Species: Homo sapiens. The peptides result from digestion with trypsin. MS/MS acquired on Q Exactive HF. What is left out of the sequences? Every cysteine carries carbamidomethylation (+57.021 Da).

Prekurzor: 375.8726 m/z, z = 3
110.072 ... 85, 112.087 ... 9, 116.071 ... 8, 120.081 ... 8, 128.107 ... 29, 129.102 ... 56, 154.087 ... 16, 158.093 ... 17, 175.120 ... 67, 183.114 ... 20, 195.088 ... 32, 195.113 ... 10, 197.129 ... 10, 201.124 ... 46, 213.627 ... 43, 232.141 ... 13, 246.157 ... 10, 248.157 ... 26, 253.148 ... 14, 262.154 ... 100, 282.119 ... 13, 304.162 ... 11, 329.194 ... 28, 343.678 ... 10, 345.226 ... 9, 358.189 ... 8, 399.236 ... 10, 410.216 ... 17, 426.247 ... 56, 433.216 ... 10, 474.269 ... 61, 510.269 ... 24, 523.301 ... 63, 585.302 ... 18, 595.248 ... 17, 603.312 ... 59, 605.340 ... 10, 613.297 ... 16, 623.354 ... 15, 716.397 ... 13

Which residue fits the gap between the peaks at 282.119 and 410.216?
Gap of 128.097 observed, consistent with residue mass 128.095 for lysine (K).

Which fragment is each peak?
262.154: b5^2+
110.072: Imm-H
175.120: y1
523.301: b5
474.269: y4
603.312: y5
195.088: b2
585.302: y5-H2O
158.093: y1-NH3
410.216: b4
253.148: b5-H2O^2+
716.397: y6
282.119: b3
304.162: y2
399.236: y3-H2O
112.087: Imm-R-NH3

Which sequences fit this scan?
HGSKIEGLER - 99%

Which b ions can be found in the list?
b2, b3, b4 and b5.

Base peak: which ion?
That peak, m/z 262.154, is b5^2+: the first 5 residues (HGSKI), charge 2+.

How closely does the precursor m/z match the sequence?
Calculated m/z 375.8719 implies an error of +1.9 ppm.

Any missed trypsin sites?
Missed cleavages: 1; C-terminal to K4.